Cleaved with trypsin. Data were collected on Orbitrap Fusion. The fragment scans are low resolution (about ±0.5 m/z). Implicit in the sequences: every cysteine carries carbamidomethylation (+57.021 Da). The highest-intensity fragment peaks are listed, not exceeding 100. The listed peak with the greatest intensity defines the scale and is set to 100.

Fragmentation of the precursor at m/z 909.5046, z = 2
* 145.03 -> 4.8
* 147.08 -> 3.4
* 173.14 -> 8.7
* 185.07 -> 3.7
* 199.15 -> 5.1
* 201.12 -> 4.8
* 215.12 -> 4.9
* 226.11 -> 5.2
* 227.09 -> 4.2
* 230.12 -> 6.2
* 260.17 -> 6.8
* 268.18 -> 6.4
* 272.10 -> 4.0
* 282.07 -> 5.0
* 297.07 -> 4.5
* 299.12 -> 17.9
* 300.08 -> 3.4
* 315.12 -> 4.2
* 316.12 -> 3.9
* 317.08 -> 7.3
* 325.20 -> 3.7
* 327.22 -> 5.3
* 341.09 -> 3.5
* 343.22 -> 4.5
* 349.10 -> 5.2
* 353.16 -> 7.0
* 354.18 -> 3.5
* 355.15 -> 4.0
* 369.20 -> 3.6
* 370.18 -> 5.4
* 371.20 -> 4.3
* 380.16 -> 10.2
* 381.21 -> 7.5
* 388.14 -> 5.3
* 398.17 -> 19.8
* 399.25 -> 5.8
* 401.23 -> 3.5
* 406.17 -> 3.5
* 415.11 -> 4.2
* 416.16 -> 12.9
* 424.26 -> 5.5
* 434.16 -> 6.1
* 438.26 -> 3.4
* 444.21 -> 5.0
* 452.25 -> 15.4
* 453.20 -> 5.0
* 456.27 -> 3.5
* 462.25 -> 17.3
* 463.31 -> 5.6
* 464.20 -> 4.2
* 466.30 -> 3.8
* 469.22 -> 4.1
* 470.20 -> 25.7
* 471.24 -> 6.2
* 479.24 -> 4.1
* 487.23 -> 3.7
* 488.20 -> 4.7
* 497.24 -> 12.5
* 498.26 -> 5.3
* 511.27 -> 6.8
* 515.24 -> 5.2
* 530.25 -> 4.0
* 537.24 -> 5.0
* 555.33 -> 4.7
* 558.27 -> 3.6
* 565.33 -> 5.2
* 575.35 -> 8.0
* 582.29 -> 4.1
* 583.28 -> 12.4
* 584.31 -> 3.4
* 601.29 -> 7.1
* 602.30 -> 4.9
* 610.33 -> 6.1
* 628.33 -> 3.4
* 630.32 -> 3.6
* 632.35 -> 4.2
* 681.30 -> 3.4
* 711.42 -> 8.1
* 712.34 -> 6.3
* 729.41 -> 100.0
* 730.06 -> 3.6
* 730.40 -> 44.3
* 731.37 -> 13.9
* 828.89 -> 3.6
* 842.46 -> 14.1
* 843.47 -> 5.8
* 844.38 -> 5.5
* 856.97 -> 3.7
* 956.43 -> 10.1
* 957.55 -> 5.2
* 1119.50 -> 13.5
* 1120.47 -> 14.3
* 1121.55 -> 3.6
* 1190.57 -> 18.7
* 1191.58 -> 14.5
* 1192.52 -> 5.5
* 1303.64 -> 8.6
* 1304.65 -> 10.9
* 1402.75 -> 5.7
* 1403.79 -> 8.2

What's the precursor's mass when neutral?
In daltons, 1816.995, from (m/z − 1.00728) × 2.

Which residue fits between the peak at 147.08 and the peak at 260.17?
The observed gap, 113.09, agrees with the residue mass of leucine or isoleucine (L/I), 113.08.

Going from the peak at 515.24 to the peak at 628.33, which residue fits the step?
The spacing of 113.09 matches leucine or isoleucine (L/I), whose residue mass is 113.08.

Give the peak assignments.
145.03 -> a2, 147.08 -> y1, 173.14 -> b2, 230.12 -> b3, 260.17 -> y2, 299.12 -> b4-H2O, 317.08 -> b4, 388.14 -> a5, 398.17 -> b5-H2O, 399.25 -> b5-H2O isotope, 416.16 -> b5, 444.21 -> y4-H2O, 462.25 -> y4, 463.31 -> y4 isotope, 487.23 -> a6, 497.24 -> b6-H2O, 515.24 -> b6, 558.27 -> y5-NH3, 575.35 -> y5, 610.33 -> b7-H2O, 628.33 -> b7, 632.35 -> y6, 681.30 -> b8-H2O, 711.42 -> y7-H2O, 729.41 -> y7, 842.46 -> y8, 843.47 -> y8 isotope, 956.43 -> y9, 957.55 -> y9 isotope, 1119.50 -> y10, 1190.57 -> y11, 1191.58 -> y11 isotope, 1303.64 -> y12, 1402.75 -> y13

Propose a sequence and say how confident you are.
TAGSVVLAYNLPGISDLK (prob. 99%)

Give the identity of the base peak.
That's y7 at m/z 729.41, in other words the last 7 residues (PGISDLK), charge 1+.